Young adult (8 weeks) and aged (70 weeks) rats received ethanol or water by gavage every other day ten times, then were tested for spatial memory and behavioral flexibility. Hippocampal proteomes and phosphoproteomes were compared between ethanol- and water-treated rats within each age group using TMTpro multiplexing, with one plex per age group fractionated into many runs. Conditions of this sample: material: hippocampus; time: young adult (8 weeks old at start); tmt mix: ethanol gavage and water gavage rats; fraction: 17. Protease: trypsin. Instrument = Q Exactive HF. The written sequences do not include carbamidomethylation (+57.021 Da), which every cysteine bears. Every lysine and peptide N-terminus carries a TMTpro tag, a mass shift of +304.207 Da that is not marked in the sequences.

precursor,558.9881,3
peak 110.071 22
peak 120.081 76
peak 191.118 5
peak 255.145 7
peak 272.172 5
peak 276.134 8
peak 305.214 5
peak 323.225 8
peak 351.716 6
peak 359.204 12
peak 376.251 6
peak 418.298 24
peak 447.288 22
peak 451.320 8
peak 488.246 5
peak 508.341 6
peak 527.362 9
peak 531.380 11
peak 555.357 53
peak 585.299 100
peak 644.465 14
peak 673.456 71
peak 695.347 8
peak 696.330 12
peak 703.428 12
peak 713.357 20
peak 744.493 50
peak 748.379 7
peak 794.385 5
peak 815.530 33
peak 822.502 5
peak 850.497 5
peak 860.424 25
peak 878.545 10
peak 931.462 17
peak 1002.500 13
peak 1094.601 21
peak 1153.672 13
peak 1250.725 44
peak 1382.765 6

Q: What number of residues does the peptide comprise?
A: 13 residues long.

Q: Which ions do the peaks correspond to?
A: y2 (272.172) | y3 (359.204) | y4 (488.246) | y5 (585.299) | y6 (713.357) | y7 (860.424) | y8 (931.462) | y9 (1002.500) | b1 (376.251) | b2 (447.288) | b4 (673.456) | b5 (744.493) | b6 (815.530) | y2-NH3 (255.145) | y6-H2O (695.347) | y6-NH3 (696.330) | int. FQ (276.134) | immonium F (120.081) | tag ion (305.214)

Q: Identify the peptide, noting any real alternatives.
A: AALLAAFQPESPR
Conf.: 99%

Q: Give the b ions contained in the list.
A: b1, b2, b4, b5 and b6.

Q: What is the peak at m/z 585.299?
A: m/z 585.299 is y5: the last 5 residues (PESPR), charge 1+.

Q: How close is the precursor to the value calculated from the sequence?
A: The error is 0.0 ppm, given a calculated m/z of 558.9881.